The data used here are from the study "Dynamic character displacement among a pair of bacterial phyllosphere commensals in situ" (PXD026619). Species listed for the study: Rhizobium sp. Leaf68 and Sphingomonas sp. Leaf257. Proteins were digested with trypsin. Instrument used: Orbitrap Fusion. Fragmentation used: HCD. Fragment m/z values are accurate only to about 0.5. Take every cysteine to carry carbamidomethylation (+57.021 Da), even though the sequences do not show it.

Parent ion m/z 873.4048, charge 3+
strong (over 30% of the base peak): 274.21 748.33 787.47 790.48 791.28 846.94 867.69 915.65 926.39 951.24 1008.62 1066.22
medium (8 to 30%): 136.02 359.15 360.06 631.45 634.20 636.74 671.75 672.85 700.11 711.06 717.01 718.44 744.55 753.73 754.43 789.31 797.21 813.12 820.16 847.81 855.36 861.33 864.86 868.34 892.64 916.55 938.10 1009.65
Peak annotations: {"274.21": "y2 +VR", "631.45": "y5 +VEE", "744.55": "y6 +I", "636.74": "y10^2", "717.01": "y11^2 +C", "790.48": "y12^2 +F", "846.94": "y13^2 +I", "915.65": "y14^2 +H", "951.24": "y15^2 +A", "1008.62": "y16^2 +D", "672.85": "y16^3", "1066.22": "y17^2 +D", "711.06": "y17^3", "753.73": "y18^3 +Q", "787.47": "y19^3 +T", "360.06": "b3 +(pyro)-QFT", "718.44": "b6 +QDD", "789.31": "b7 +A", "926.39": "b8 +H", "938.10": "b15^2", "864.86": "b14-H2O^2", "867.69": "precursor-H2O^3"}
Proposed peptides:
* (pyro)-QFTQDDAHIFCREDQIVEEVR (prob. 99%)
Calculated mass: 2617.1867 Da
Share of listed intensity explained: 70%
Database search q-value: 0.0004
Observed mass: 2617.193 Da